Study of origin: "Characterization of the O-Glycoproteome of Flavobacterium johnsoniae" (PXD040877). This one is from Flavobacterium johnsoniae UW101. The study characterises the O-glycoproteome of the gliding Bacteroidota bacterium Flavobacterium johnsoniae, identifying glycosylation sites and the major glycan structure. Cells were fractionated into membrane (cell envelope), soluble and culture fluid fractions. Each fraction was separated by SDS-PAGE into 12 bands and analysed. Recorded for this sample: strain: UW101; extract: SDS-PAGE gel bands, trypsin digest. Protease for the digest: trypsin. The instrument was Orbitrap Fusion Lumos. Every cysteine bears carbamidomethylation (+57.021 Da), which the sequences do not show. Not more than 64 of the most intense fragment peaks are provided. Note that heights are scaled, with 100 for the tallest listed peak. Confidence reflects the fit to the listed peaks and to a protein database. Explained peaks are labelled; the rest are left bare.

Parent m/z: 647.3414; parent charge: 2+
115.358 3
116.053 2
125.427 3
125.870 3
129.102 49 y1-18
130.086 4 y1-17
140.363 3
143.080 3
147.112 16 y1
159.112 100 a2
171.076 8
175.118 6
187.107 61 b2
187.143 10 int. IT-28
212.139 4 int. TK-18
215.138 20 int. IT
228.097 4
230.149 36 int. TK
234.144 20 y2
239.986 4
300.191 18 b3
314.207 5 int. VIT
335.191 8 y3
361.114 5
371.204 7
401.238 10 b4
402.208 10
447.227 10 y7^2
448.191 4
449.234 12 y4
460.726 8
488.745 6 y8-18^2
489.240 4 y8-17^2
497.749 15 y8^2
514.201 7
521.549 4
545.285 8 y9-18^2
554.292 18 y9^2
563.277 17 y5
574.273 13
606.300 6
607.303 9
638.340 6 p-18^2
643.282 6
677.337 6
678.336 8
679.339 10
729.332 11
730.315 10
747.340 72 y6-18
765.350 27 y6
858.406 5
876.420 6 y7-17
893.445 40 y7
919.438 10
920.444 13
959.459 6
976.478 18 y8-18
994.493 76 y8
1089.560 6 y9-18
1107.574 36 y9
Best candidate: SVITKW(ox)NNTSK [highly likely]
PTMs: oxidation on W6
Precursor mass error: -3.3 ppm
Matched intensity: 79%
Cleavages seen: 9 of 10
Source protein: SusC-like TonB-dependent receptor (Fjoh_4814, A5FAF5)
Location: 820-830
Observed mass: 1292.668 Da